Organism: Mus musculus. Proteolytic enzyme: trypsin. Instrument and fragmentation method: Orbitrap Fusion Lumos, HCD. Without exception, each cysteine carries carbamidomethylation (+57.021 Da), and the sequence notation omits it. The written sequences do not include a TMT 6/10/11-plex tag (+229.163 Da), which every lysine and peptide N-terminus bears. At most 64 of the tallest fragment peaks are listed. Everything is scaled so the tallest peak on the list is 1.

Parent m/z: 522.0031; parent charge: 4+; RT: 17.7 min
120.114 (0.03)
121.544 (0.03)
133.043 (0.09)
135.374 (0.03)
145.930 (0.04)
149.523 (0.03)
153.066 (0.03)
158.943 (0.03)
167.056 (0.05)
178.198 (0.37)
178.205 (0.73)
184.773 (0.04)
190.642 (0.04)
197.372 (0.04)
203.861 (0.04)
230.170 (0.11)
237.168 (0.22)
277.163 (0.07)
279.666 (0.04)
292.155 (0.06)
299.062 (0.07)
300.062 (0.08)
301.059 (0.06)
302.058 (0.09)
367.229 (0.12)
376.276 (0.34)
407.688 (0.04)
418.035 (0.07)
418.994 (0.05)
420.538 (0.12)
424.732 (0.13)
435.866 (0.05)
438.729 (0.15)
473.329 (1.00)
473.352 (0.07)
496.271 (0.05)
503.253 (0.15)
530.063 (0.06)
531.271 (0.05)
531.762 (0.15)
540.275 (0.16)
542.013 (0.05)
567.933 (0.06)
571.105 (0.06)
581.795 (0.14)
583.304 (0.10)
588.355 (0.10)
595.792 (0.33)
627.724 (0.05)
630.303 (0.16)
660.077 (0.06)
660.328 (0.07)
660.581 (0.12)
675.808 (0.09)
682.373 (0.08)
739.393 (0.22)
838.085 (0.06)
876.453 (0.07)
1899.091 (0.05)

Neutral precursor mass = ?
2083.983 Da = 4 × (m/z − 1.00728).

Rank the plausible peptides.
HESVGHEGQCM[+15.9949]DPK (0.99)

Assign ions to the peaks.
immonium C(cam) 133.043
whole tag 230.170
y2++ 237.168
b3++ 292.155
b1 367.229
y1 376.276
b6++ 438.729
y2 473.329
b2 496.271
b7++ 503.253
b8++ 531.762
b3 583.304
y3 588.355
b9++ 595.792
b10++ 675.808
b4 682.373
b5 739.393
b6 876.453

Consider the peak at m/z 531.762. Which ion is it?
m/z 531.762 represents b8++, namely the first 8 residues (HESVGHEG), charge 2+.